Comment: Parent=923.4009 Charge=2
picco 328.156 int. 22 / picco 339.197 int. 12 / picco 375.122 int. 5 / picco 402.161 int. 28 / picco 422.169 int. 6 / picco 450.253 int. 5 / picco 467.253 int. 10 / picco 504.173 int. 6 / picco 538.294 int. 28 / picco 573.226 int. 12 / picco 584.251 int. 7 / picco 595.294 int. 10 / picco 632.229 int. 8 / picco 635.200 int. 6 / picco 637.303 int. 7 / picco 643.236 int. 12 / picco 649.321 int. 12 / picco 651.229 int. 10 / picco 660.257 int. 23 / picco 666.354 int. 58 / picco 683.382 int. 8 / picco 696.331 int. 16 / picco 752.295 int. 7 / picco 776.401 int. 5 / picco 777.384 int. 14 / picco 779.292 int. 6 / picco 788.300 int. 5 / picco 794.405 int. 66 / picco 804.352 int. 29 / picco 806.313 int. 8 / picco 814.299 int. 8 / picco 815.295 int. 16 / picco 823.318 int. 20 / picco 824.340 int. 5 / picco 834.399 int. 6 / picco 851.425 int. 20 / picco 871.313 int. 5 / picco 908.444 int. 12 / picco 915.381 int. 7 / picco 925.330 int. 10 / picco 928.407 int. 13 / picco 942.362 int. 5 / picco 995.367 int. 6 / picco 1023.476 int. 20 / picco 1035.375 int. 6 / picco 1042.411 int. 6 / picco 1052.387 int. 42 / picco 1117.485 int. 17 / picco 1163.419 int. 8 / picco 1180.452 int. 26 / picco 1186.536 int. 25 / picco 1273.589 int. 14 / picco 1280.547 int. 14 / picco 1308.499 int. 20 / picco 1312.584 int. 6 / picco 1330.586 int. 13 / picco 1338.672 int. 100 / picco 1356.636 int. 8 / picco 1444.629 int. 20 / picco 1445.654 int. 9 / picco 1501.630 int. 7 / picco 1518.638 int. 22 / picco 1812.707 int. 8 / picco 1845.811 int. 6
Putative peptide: AQQPLQQGGDYSGNYGY
Estimated probability: 99%
Mods: none | Elemental formula: C80H112N22O29 | Theoretical neutral mass: 1844.7966 Da | Error: -5.0 ppm | Bonds covered: 11 of 16 | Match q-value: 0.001 | Protein match: Heterogeneous nuclear ribonucleoprotein R (HNRNPR, O43390) | Protein positions: 600-616 | Species: Homo sapiens | Residues the ladder does not order: A1-Q3, P4-L5, Y15-Y17
Fragment assignments:
y3 +YGY 402.16
y5 +GN 573.23
y6 +S 660.26
y7 +Y 823.32
y9 +GD 995.37
y10 +G 1052.39
y11 +Q 1180.45
y12 +Q 1308.50
y14 +PL 1518.64
b3 +AQQ 328.16
b5 +PL 538.29
b6 +Q 666.35
b7 +Q 794.41
b8 +G 851.43
b9 +G 908.44
b10 +D 1023.48
b11 +Y 1186.54
b13 +SG 1330.59
b14 +N 1444.63
y6-NH3 643.24
y11-NH3 1163.42
b6-NH3 649.32
b7-H2O 776.40
b7-NH3 777.38
b8-NH3 834.40
b13-H2O 1312.58
internal QPL 339.20
internal YSGN 422.17
internal QQPL 467.25
b14+i 1445.65

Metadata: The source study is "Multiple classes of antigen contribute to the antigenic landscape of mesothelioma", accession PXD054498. Taxon: Homo sapiens. Enzyme field: none; sample not digested. The spectra were recorded on Bruker Daltonics timsTOF series.